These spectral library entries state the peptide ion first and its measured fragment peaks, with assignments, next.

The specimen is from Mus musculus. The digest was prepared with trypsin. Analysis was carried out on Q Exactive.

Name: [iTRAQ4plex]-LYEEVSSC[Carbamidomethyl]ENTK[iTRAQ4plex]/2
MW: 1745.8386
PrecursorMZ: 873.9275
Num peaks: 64
104.111 6
110.071 7
126.055 5
135.153 6
145.109 97 intact tag
158.093 9
165.257 6
175.119 31
178.212 17
188.453 6
212.635 6
228.183 12
230.197 32 a1
258.193 56 b1
259.093 9 internal EE
259.152 15
274.151 14
291.214 100 y1
293.112 12 internal YE
348.236 10
372.236 7
374.250 7 y2-H2O
390.283 10
392.262 45 y2
400.268 7
421.257 17 b2
430.279 9
443.274 8
444.255 15
446.237 10
458.273 33
465.632 7
471.205 8
488.297 8 y3-H2O
489.280 13 y3-NH3
501.281 11
506.306 25 y3
515.296 9
517.311 25
522.304 13 a3
528.307 14
550.298 42 b3
572.315 10
599.282 7 y9++
599.342 15
616.660 7
617.335 9 y4-H2O
622.208 8
635.351 9 y4
646.356 10
651.350 10 a4
674.348 25
679.341 66 b4
795.386 13 y5
803.390 29
846.419 10
856.428 9
882.413 22 y6
956.323 8
969.442 41 y7
1068.510 18 y8
1094.294 8
1197.558 12 y9
1280.654 8
P(correct): 99%

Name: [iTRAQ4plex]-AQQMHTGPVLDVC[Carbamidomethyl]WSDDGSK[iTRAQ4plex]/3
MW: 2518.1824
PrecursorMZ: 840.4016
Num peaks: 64
110.071 47 Imm-H
127.086 8 internal GP-CO
130.065 9
133.043 13 Imm-C(cam)
136.076 6
145.108 25 intact tag
155.082 11 internal GP
159.092 23 Imm-W
163.118 9
169.133 30 internal PV-CO
175.119 11
188.150 8 a1
197.128 14 internal PV
216.146 11 b1
226.155 7
228.182 7
239.113 5 internal HT
254.150 6 internal GPV
291.215 58 y1
319.122 14 internal C[Carbamidomethyl]W-CO
327.202 6
344.204 15 b2
347.117 5 internal C[Carbamidomethyl]W
356.688 19
361.232 11
370.685 18 b5++
378.246 22 y2
398.206 11
399.194 7
412.204 11 b6-H2O++
417.258 8 y3-H2O
421.208 14 b6++
425.239 13 internal PVLD
426.717 12
427.706 15
435.268 100 y3
440.714 31 b7-H2O++
444.269 13 a3
449.719 30 b7++
472.263 81 b3
476.232 5
498.246 30 b8++
524.777 13
533.783 39
538.776 6 b9-H2O++
545.341 7
547.780 22 b9++
550.295 39 y4
575.310 17 a4
603.304 62 b4
652.831 11 b11-H2O++
661.836 32 b11++
665.323 19 y5
712.368 16 a5
720.367 6
734.343 7 y6-H2O
740.363 21 b5
752.354 43 y6
797.386 6
823.401 7 b6-H2O
880.424 7 b7-H2O
898.433 13 b7
938.434 16 y7
1098.464 13 y8
P(correct): 99%